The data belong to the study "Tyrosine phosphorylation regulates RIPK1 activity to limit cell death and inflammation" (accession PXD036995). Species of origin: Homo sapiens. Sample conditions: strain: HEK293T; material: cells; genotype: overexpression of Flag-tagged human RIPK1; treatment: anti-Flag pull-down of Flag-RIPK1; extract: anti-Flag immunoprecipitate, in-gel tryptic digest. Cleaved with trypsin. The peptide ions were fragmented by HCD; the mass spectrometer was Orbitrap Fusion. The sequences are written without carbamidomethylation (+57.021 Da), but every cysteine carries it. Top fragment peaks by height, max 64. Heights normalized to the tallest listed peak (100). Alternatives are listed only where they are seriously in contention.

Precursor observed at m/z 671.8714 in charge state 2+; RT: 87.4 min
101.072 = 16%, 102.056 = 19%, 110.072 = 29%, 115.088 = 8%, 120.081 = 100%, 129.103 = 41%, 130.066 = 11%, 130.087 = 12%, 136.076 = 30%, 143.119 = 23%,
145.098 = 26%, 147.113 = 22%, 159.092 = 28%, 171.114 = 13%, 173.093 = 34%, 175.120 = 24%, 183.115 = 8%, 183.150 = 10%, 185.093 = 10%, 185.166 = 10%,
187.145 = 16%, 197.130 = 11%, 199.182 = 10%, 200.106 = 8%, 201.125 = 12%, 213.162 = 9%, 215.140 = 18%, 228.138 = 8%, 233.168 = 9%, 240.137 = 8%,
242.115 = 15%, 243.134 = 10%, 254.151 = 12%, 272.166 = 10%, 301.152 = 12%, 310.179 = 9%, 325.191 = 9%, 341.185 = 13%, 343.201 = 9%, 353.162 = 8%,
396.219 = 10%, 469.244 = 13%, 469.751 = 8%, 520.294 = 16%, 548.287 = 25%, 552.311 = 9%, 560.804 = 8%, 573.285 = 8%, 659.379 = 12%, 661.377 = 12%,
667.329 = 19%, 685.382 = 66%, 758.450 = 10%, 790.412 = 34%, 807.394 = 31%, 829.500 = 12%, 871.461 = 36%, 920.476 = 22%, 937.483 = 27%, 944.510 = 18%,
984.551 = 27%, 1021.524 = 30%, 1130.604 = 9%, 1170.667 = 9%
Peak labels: 175.120 y1 +R | 685.382 y5 | 871.461 y6 +W | 984.551 y7 +L | 173.093 b2 +TA | 242.115 b3-H2O | 341.185 b4-H2O | 145.098 a2 | 159.092 immonium W
Suggested sequence: TASVLWPWINR - confident
Mods: none; Chemical formula: C64H95N17O15; Calculated monoisotopic mass: 1341.7194 Da; Error: +6.6 ppm; Intensity explained: 23%; Backbone bonds with an ion: 5 of 10; From protein: Interleukin-1 receptor-associated kinase 1 (IRAK1, P51617); Residues: 66-76; Taxon: Homo sapiens